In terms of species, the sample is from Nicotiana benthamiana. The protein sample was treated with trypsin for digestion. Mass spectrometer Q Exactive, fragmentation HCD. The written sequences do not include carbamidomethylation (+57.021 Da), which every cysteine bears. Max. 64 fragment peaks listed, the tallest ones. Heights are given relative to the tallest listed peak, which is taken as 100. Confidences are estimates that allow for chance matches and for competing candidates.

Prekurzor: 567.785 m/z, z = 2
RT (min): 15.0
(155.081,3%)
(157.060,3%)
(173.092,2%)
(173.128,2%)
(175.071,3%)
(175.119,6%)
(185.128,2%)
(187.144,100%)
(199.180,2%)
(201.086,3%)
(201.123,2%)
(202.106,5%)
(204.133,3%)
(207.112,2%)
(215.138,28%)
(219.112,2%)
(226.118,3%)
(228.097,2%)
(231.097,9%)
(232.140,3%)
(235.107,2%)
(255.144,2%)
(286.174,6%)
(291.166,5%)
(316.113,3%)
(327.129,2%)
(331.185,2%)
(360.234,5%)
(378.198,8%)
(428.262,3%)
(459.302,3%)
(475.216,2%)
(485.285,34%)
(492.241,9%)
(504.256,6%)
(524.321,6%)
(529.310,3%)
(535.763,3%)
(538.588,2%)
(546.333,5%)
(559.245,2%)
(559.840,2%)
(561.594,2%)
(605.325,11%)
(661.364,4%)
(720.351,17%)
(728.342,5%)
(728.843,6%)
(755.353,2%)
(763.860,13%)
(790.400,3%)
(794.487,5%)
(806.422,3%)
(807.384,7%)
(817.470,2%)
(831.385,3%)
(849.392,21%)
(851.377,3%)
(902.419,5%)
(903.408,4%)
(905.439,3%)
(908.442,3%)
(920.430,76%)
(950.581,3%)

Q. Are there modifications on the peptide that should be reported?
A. Nope.

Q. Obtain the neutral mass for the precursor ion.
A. Neutral mass = 2 × (m/z − 1.00728) = 1133.555 Da.

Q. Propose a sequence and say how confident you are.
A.
* TLAEDLNSSGK, secure, 99%

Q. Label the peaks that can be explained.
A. 157.060 [int. SS-H2O]; 173.092 [int. AE-CO]; 175.071 [int. SS]; 185.128 [int. LA]; 187.144 [a2]; 201.086 [int. AE]; 204.133 [y2]; 215.138 [b2]; 286.174 [b3]; 291.166 [y3]; 316.113 [int. AED]; 378.198 [y4]; 475.216 [y5-NH3]; 492.241 [y5]; 605.325 [y6]; 720.351 [y7]; 831.385 [y8-H2O]; 849.392 [y8]; 902.419 [y9-H2O]; 903.408 [y9-NH3]; 920.430 [y9]